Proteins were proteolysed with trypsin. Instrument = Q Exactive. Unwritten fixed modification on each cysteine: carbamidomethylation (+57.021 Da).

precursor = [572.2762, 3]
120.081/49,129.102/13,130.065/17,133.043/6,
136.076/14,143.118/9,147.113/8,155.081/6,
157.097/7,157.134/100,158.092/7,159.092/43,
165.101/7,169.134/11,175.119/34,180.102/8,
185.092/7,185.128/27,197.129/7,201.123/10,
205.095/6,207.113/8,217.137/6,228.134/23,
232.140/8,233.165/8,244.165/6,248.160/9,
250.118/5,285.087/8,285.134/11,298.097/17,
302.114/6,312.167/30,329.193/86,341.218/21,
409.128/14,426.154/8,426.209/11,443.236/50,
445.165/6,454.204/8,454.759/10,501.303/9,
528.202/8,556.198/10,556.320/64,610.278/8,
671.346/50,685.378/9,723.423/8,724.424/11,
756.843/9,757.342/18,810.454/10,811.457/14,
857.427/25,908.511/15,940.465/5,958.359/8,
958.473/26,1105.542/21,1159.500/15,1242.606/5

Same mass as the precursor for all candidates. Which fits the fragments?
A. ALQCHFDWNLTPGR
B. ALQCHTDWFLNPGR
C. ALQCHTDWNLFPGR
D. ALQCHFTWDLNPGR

D fits best. The counts of b and y ions that match are 10 for A, 11 for B, 8 for C and 15 for D.

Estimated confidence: confident
Peak identities: imm(F) (120.081), imm(C(cam)) (133.043), internal PG (155.081), a2 (157.134), y1-NH3 (158.092), imm(W) (159.092), y3^2 (165.101), y1 (175.119), b2 (185.128), internal LN (228.134), y2 (232.140), internal HF (285.134), internal CH (298.097), internal WD (302.114), y3-NH3 (312.167), y3 (329.193), internal QCH (426.154), y4-NH3 (426.209), y4 (443.236), internal CHF (445.165), y5 (556.320), b5 (610.278), y6 (671.346), y12-H2O^2 (756.843), b6 (757.342), y7 (857.427), y8-H2O (940.465), y8 (958.473), y9 (1105.542), b9 (1159.500), y10 (1242.606)